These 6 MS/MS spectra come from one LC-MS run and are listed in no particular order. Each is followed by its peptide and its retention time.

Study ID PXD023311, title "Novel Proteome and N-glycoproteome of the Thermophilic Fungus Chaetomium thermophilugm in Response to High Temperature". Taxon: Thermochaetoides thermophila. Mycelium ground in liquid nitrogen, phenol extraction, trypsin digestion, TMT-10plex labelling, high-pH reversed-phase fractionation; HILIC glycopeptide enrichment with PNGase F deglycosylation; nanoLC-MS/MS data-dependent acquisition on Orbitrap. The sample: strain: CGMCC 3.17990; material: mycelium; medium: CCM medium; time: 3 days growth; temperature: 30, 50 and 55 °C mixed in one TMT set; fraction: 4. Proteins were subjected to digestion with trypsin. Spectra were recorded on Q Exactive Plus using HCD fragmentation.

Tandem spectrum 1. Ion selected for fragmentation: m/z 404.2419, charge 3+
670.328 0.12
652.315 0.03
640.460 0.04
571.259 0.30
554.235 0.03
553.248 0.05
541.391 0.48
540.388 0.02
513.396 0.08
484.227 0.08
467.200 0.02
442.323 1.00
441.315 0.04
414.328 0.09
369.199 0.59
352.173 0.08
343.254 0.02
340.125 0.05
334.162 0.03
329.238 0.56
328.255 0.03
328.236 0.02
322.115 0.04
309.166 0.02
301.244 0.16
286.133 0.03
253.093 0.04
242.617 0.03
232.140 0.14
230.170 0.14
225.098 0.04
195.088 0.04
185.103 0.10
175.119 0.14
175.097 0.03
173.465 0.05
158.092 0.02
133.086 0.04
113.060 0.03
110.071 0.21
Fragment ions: 175.12 y(1) +R, 232.14 y(2) +G, 369.20 y(3) +H, 185.10 y(3)++, 484.23 y(4) +D, 242.62 y(4)++, 571.26 y(5) +S, 286.13 y(5)++, 670.33 y(6) +V, 329.24 b(1) +(tmt)-V, 442.32 b(2) +L, 541.39 b(3) +V, 640.46 b(4) +V, 158.09 y(1)-NH3, 352.17 y(3)-NH3, 467.20 y(4)-NH3, 553.25 y(5)-H2O, 554.24 y(5)-NH3, 652.32 y(6)-H2O, 301.24 a(1), 414.33 a(2), 513.40 a(3), 195.09 internal HG, 225.10 internal DH-CO, 253.09 internal DH, 322.12 internal SDH-H2O, 340.13 internal SDH, 110.07 imm(H), 230.17 cleaved tag
Peptide matches:
#1 (tmt)-VLVVSDHGR, confident
tR = 17.2 min

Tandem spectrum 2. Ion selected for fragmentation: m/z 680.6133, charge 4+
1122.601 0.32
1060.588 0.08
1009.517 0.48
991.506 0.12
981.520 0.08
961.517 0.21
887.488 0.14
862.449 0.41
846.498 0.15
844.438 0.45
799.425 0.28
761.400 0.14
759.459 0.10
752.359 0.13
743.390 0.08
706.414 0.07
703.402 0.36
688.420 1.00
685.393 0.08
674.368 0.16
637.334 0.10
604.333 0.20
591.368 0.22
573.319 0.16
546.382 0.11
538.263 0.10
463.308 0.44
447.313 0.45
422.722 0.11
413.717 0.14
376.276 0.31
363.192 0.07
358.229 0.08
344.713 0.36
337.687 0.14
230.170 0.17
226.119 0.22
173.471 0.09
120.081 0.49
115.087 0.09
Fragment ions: 376.28 y(1) +K(tmt), 463.31 y(2) +S, 591.37 y(3) +Q, 688.42 y(4) +P, 344.71 y(4)++, 759.46 y(5) +A, 961.52 y(7) +DS, 1060.59 y(8) +V, 799.43 y(14)++, 358.23 b(1) +(tmt)-Q, 573.32 b(3) +SQ, 674.37 b(4) +T, 761.40 b(5) +S, 862.45 b(6) +T, 1009.52 b(7) +F, 1122.60 b(8) +L, 743.39 b(5)-H2O, 844.44 b(6)-H2O, 991.51 b(7)-H2O, 981.52 a(7), 226.12 internal PQ, 538.26 internal PGTGPQ, 120.08 imm(F), 230.17 cleaved tag
Peptide matches:
#1 (tmt)-QSQTSTFLPGTGPQVDSAPQSK(tmt), confident
tR = 25.1 min

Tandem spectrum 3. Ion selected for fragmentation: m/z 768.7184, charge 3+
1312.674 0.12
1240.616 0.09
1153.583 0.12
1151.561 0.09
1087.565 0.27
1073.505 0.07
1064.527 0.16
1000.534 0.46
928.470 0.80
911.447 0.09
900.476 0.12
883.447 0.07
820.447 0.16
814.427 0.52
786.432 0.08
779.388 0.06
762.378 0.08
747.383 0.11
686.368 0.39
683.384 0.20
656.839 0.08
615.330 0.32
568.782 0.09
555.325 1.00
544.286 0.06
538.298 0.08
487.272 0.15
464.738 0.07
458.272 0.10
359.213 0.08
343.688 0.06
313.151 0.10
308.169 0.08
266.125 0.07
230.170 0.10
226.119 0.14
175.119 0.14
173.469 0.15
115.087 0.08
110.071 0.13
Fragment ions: 175.12 y(1) +R, 458.27 y(4) +PSV, 555.33 y(5) +P, 683.38 y(6) +Q, 820.45 y(7) +H, 1064.53 y(9) +PM(ox), 1151.56 y(10) +S, 359.21 b(1) +(tmt)-E, 487.27 b(2) +Q, 615.33 b(3) +Q, 686.37 b(4) +A, 814.43 b(5) +Q, 928.47 b(6) +N, 1153.58 b(8) +PQ, 1240.62 b(9) +S, 538.30 y(5)-NH3, 1000.53 y(9)-CH4SO, 1087.57 y(10)-CH4SO, 1312.67 y(12)-CH4SO, 911.45 b(6)-NH3, 786.43 a(5), 900.48 a(6), 747.38 precursor-CH4SO+++, 226.12 internal PQ, 266.13 internal HQ, 313.15 internal PQS, 110.07 imm(H), 230.17 cleaved tag
Peptide matches:
#1 (tmt)-EQQAQNPQSPM(ox)HQPPSVR, confident
tR = 11.6 min

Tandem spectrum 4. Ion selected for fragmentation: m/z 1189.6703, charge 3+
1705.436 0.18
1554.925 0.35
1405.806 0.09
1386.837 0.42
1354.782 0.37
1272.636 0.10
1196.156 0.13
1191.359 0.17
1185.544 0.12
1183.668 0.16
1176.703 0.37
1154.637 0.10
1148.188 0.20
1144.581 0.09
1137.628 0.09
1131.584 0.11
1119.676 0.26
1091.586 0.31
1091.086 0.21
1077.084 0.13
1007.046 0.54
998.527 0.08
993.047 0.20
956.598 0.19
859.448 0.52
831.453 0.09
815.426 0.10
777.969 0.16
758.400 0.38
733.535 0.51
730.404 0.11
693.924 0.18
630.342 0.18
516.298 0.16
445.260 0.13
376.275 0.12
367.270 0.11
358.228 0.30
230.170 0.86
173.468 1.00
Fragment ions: 376.28 y(1) +K(tmt), 733.54 y(2) +K(tmt), 367.27 y(2)++, 1119.68 y(6), 1176.70 y(7) +G, 1386.84 y(9) +PI, 693.92 y(9)++, 1554.93 y(11) +PA, 777.97 y(11)++, 956.60 y(12)++ +K(tmt), 1148.19 y(16)++, 1354.78 y(20)++, 358.23 b(1) +(tmt)-Q, 445.26 b(2) +S, 516.30 b(3) +A, 630.34 b(4) +N, 758.40 b(5) +Q, 859.45 b(6) +T, 1144.58 b(9) +PST, 1272.64 b(10) +Q, 1007.05 b(15)++, 1091.09 b(17)++ +PA, 1196.16 b(19)++ +PI, 998.53 b(15)-NH3++, 730.40 a(5), 831.45 a(6), 1183.67 precursor-H2O+++, 230.17 cleaved tag, 1091.59 b(17)++ 13C
Peptide matches:
#1 (tmt)-QSANQTPSTQGPTQK(tmt)PAPIGPSSDK(tmt)K(tmt), confident
tR = 17.1 min

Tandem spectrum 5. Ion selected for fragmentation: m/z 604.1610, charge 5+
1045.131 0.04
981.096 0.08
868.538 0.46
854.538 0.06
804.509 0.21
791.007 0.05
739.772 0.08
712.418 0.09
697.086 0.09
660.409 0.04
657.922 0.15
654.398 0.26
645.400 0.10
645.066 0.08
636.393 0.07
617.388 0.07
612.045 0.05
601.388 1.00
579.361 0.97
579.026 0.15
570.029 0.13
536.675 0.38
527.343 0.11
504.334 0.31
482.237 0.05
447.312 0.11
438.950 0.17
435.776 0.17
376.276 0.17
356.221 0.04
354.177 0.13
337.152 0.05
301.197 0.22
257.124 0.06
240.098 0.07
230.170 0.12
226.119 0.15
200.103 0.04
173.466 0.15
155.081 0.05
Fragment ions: 376.28 y(1) +K(tmt), 447.31 y(2) +A, 504.33 y(3) +G, 601.39 y(4) +P, 301.20 y(4)++, 435.78 b(4)++, 657.92 b(6)++ +SK(tmt), 438.95 b(6)+++, 804.51 b(9)++ +PPV, 536.68 b(9)+++, 868.54 b(10)++ +Q, 579.36 b(10)+++, 981.10 b(12)++ +PQ, 654.40 b(12)+++, 1045.13 b(13)++ +Q, 697.09 b(13)+++, 739.77 b(14)+++ +Q, 712.42 y(5)-NH3, 155.08 internal PG, 200.10 internal QA, 226.12 internal QP, 257.12 internal QQ, 354.18 internal QPQ, 482.24 internal QPQQ, 230.17 cleaved tag
Peptide matches:
#1 (tmt)-AK(tmt)PDSK(tmt)PPVQPQQQAQPGAK(tmt), confident
tR = 16.0 min

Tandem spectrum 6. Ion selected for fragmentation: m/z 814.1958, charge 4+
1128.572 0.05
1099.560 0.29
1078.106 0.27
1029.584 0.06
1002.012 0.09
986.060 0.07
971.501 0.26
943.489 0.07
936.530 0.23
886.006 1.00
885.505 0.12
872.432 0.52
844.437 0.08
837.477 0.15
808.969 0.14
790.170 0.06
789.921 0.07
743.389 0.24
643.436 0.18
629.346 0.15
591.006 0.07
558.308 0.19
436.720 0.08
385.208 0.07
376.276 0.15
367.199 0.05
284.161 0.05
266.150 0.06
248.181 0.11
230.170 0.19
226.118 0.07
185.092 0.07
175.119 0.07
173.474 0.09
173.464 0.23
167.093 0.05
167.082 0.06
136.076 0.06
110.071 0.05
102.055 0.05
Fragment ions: 376.28 y(1) +K(tmt), 643.44 y(4) +PAV, 808.97 y(11)++, 837.48 y(12)++ +G, 886.01 y(13)++ +P, 591.01 y(13)+++, 936.53 y(14)++ +T, 986.06 y(15)++ +V, 1029.58 y(16)++ +S, 1078.11 y(17)++ +P, 558.31 b(3) +(tmt)-NVD, 629.35 b(4) +A, 743.39 b(5) +N, 872.43 b(6) +E, 971.50 b(7) +V, 1099.56 b(8) +Q, 844.44 a(6), 167.08 internal PS-H2O, 185.09 internal PS, 226.12 internal QP, 266.15 internal PSV-H2O, 284.16 internal PSV, 385.21 internal PSVT, 102.06 imm(E), 230.17 cleaved tag
Peptide matches:
#1 (tmt)-NVDANEVQPSVTPGPSSESK(tmt)EPAVK(tmt), confident
tR = 21.2 min